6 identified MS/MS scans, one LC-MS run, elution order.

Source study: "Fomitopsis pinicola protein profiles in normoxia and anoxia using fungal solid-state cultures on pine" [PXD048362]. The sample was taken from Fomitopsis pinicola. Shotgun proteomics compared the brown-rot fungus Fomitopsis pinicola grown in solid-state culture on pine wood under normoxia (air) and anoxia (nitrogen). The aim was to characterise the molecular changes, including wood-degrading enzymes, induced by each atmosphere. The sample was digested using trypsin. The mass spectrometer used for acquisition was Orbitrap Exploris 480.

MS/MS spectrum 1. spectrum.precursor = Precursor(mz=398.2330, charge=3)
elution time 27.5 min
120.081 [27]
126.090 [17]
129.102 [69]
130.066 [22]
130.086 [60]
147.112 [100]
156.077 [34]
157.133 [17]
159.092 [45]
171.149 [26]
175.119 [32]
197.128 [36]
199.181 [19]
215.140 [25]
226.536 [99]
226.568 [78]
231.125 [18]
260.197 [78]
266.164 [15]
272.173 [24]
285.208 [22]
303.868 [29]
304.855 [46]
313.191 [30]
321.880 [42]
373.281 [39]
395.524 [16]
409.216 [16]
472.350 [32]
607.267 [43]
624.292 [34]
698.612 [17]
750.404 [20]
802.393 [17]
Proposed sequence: KHWDGPVILK, 0.99
Protein: FMN hydroxy acid dehydrogenase domain-containing protein (FOMPIDRAFT_1023862, S8E6K3)
Residues whose order the peaks leave open: K1-H2, W3-G5
Peaks accounted for:
y1-H2O: 129.102
y1-NH3: 130.086
y1: 147.112
immonium W: 159.092
y2: 260.197
b2: 266.164
y5++: 285.208
y3: 373.281
y4: 472.350
b5-NH3: 607.267
b5: 624.292
b7-H2O: 802.393

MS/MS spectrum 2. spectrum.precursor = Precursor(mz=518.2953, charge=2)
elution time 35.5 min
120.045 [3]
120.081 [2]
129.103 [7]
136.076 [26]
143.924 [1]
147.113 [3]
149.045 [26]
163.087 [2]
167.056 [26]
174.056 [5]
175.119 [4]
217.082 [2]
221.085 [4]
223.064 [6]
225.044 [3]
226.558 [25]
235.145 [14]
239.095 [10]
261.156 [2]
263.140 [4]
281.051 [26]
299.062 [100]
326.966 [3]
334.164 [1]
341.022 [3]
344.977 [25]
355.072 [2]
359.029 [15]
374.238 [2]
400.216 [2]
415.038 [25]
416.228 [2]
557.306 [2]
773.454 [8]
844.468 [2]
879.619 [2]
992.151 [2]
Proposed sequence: YVALNTLNK, 0.90
Residues whose order the peaks leave open: Y1-V2, A3-T6
Peaks accounted for:
y1-H2O: 129.103
immonium Y: 136.076
y1: 147.113
a2: 235.145
y2: 261.156
b2: 263.140
y3: 374.238
y7: 773.454

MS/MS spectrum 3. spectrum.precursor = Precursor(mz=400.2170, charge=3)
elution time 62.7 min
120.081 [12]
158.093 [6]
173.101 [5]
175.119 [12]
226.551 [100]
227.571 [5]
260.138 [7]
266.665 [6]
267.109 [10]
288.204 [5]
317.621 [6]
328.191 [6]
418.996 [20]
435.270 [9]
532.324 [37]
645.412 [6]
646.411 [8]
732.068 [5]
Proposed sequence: TWEHLPFIR, 0.99
Residues whose order the peaks leave open: T1-H4
Peaks accounted for:
immonium F: 120.081
y1-NH3: 158.093
y1: 175.119
a2: 260.138
y4++: 266.665
y2: 288.204
y3: 435.270
y4: 532.324
y5: 645.412

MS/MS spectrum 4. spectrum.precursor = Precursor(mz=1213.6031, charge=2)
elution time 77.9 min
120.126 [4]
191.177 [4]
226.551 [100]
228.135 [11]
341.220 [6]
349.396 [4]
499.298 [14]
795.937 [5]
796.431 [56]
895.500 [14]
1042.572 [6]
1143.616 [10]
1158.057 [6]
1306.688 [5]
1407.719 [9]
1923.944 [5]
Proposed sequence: LNLYTNGNETYTFVPAEPVGAR, 0.90
Residues whose order the peaks leave open: L1-N2, Y4-E9, P15-E17, P18-R22
Peaks accounted for:
b2: 228.135
b3: 341.220
y5: 499.298
y8: 796.431
y9: 895.500
y10: 1042.572
y11: 1143.616
y12: 1306.688
y13: 1407.719

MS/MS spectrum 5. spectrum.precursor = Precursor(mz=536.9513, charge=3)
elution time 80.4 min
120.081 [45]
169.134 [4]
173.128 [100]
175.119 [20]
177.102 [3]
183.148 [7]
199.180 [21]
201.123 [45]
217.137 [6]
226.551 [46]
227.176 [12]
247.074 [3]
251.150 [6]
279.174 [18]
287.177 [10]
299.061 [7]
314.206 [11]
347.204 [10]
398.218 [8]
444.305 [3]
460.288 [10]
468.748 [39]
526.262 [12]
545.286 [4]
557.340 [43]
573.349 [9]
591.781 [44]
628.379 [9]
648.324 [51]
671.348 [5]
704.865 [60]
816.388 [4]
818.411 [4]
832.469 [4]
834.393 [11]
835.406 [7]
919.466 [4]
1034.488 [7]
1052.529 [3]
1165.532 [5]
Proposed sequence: SLLLMDTFDEIRR, 0.99
Residues whose order the peaks leave open: S1-L2, T7-D9, I11-R12
Peaks accounted for:
immonium F: 120.081
a2: 173.128
y1: 175.119
LL-CO internal: 199.180
b2: 201.123
LL internal: 227.176
MD internal: 247.074
y4++: 287.177
b3: 314.206
y3: 444.305
y7++: 468.748
y8++: 526.262
y4: 573.349
y9++: 591.781
y10++: 648.324
y5-NH3: 671.348
y11++: 704.865
y6-NH3: 818.411
y7-NH3: 919.466
y8-NH3: 1034.488
Probably mixed in: LHFFMTGFAPLTAR [z=3] - b2 251.150, y3 347.204, b3 398.218, y4 460.288, b4 545.286, y5 557.340, y6 628.379, y8 832.469, b7 834.393

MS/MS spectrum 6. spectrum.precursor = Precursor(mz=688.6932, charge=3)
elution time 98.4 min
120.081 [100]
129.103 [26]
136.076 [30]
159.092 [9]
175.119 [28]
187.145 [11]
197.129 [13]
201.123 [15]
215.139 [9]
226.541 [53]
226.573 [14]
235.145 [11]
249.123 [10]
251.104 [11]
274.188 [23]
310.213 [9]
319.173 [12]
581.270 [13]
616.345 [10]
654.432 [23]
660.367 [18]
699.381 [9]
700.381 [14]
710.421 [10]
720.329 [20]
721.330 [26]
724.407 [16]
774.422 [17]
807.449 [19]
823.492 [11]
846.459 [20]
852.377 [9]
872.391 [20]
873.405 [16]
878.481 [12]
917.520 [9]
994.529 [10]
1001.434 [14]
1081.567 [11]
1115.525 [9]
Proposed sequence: VYEPVLVAGEEAFSAIDVR, 0.90
Protein: Ribosomal protein S9 (FOMPIDRAFT_1022053, S8FRK2)
Residues whose order the peaks leave open: V1-E11, S14-D17
Peaks accounted for:
immonium F: 120.081
immonium Y: 136.076
y1: 175.119
a2: 235.145
y2: 274.188
PVL internal: 310.213
y6: 660.367
y7: 807.449
y8: 878.481